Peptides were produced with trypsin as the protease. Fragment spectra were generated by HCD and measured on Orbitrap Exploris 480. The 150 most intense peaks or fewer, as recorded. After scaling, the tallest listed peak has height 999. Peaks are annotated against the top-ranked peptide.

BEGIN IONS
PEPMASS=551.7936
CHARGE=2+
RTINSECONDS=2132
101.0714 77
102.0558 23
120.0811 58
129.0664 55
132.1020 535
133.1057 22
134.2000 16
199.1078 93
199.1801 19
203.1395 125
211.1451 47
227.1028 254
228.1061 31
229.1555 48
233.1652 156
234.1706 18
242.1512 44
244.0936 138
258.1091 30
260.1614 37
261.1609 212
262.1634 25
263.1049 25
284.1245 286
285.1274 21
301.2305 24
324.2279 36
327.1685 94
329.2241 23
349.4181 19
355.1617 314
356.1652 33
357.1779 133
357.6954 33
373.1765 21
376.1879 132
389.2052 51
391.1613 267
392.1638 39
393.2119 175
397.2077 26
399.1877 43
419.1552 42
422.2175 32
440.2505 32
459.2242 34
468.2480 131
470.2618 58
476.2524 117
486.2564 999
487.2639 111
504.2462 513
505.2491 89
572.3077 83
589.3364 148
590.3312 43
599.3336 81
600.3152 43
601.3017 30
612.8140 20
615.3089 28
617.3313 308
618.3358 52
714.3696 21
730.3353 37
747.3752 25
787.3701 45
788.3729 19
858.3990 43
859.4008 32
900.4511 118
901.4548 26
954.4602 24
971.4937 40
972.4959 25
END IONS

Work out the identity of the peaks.
132.1020 [y1 +L] | 203.1395 [y2 +A] | 260.1614 [y3 +G] | 389.2052 [y4 +E] | 486.2564 [y5 +P] | 599.3336 [y6 +I] | 261.1609 [b2 +IF] | 376.1879 [b3 +D] | 504.2462 [b4 +Q] | 617.3313 [b5 +I] | 900.4511 [b8 +PEG] | 971.4937 [b9 +A] | 242.1512 [y3-H2O] | 468.2480 [y5-H2O] | 954.4602 [b9-NH3] | 233.1652 [a2] | 476.2524 [a4] | 589.3364 [a5] | 129.0664 [int(GA)] | 199.1078 [int(PE-CO)] | 211.1451 [int(IP)] | 227.1028 [int(PE)] | 244.0936 [int(DQ)] | 258.1091 [int(EGA)] | 263.1049 [int(FD)] | 284.1245 [int(PEG)] | 355.1617 [int(PEGA)] | 357.1779 [int(DQI)] | 391.1613 [int(FDQ)] | 397.2077 [int(IPEG)] | 101.0714 [imm Q] | 102.0558 [imm E] | 120.0811 [imm F] | 133.1057 [y1 isotope] | 228.1061 [int(PE) isotope] | 234.1706 [a2 isotope] | 262.1634 [b2 isotope] | 285.1274 [int(PEG) isotope] | 356.1652 [int(PEGA) isotope] | 392.1638 [int(FDQ) isotope] | 487.2639 [y5 isotope] | 505.2491 [b4 isotope] | 618.3358 [b5 isotope] | 901.4548 [b8 isotope] | 972.4959 [b9 isotope]

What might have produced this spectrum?
IFDQIPEGAL
Conf.: 99%

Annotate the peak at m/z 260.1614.
The peak at m/z 260.1614 is assigned to y3, which represents the last 3 residues (GAL), charge 1+.